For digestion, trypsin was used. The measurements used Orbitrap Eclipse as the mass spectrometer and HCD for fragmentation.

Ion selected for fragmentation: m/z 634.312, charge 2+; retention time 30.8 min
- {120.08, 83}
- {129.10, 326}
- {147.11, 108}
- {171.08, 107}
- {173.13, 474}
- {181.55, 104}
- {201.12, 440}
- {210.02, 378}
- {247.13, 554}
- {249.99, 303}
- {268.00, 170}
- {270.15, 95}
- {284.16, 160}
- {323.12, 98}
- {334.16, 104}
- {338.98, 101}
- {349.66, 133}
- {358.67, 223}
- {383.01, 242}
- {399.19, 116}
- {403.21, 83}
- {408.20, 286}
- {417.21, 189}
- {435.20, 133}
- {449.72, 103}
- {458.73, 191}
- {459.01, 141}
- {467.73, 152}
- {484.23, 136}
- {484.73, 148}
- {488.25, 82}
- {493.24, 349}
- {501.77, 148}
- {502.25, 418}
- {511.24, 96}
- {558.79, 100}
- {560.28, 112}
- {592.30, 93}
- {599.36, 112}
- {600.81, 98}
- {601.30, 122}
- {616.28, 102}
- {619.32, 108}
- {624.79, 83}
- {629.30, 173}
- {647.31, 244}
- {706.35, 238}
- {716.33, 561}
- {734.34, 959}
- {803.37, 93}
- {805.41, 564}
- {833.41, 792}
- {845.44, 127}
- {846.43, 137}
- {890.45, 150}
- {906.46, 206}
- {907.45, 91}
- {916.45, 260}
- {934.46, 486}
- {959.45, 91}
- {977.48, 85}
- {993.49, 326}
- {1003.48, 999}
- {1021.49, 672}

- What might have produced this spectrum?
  {"SRTASGSSVTSLD": "99%"}

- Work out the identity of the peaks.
  247.13 -> y2, 334.16 -> y3, 435.20 -> y4, 560.28 -> b6, 647.31 -> b7, 734.34 -> b8, 833.41 -> b9, 417.21 -> b9++, 934.46 -> b10, 467.73 -> b10++, 1021.49 -> b11, 511.24 -> b11++, 399.19 -> b4-NH3, 629.30 -> b7-H2O, 716.33 -> b8-H2O, 358.67 -> b8-H2O++, 408.20 -> b9-H2O++, 916.45 -> b10-H2O, 458.73 -> b10-H2O++, 1003.48 -> b11-H2O, 502.25 -> b11-H2O++, 558.79 -> b12-H2O++, 619.32 -> a7, 706.35 -> a8, 805.41 -> a9, 906.46 -> a10, 993.49 -> a11, 173.13 -> internal VT-CO, 201.12 -> internal VT

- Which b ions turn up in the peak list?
  b6, b7, b8, b9, b10 and b11.

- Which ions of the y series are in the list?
  y2, y3 and y4.

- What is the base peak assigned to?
  The identity of the m/z 1003.48 peak is b11-H2O: the first 11 residues (SRTASGSSVTS), charge 1+ after loss of water.